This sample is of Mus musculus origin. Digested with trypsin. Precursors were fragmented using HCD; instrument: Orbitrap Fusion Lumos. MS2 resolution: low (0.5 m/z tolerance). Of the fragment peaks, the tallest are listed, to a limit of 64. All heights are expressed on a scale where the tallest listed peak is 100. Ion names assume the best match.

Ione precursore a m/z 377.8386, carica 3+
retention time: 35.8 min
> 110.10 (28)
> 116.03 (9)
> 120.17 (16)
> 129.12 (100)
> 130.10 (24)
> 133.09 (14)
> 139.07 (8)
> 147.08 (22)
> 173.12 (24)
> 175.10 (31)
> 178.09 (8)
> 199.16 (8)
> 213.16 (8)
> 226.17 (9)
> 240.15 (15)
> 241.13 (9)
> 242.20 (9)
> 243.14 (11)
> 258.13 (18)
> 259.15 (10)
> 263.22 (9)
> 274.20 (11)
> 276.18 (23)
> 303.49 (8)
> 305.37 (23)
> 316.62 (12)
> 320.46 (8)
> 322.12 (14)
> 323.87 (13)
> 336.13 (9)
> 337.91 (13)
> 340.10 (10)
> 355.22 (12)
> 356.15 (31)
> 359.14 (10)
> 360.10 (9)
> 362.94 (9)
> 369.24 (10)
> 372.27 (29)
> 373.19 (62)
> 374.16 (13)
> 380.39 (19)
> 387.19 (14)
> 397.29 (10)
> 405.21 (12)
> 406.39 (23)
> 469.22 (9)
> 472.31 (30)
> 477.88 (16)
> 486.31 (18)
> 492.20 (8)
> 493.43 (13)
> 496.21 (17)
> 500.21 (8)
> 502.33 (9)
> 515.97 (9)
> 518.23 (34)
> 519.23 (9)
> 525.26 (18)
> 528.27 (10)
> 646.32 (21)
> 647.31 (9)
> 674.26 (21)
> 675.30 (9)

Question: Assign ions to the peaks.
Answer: 175.10 -> y1; 274.20 -> y2; 373.19 -> y3; 472.31 -> y4; 305.37 -> y5^2+; 362.94 -> y6^2+; 406.39 -> y7^2+; 486.31 -> y8^2+; 380.39 -> b6^2+; 133.09 -> a1; 110.10 -> imm. H; 374.16 -> y3 isotope

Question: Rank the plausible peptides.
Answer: C[Carbamidomethyl]C[Carbamidomethyl]SDHVVVR (confidence 99%)

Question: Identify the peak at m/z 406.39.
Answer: The ion at m/z 406.39 is y7^2+, corresponding to the last 7 residues (SDHVVVR), charge 2+.

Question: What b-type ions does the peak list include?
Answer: b6.

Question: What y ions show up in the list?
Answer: y1, y2, y3, y4, y5, y6, y7 and y8.

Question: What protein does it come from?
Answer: Focadhesin (Focad, A2AKG8), residues 55 to 63.